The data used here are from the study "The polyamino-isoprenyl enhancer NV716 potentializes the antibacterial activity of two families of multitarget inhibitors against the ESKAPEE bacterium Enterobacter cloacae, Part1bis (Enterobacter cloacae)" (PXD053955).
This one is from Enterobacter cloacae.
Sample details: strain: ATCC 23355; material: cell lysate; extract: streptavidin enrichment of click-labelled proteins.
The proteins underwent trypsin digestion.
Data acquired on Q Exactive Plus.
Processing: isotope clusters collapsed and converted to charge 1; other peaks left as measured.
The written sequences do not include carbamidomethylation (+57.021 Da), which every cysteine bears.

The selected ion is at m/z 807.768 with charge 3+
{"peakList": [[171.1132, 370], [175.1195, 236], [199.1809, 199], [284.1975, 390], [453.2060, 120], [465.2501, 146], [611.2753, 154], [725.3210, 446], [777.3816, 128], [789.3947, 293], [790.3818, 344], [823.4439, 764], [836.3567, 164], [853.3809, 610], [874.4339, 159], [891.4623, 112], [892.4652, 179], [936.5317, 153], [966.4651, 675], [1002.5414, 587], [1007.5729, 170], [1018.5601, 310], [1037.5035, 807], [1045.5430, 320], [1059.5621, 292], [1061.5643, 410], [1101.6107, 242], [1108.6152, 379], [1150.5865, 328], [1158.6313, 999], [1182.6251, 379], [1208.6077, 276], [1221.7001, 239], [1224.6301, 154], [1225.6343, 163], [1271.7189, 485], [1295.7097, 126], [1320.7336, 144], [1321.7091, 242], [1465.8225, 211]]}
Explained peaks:
171.11	internal GL
175.12	y1
284.20	internal GLL
453.21	y3
611.28	y5
725.32	y6
836.36	y7-17
853.38	y7
966.47	y8
1002.54	b10
1037.50	y9
1101.61	b11
1150.59	y10
1158.63	b12
1271.72	b13
First choice: VVLVHGN[Deamidated]GPQVGLLALQNSAYDR [leaning, 80%]; else VVLVHGNGPQ[Deamidated]VGLLALQNSAYDR [doubtful, 15%]
The peaks do not settle the modification site.
Measured neutral mass: 2420.282 Da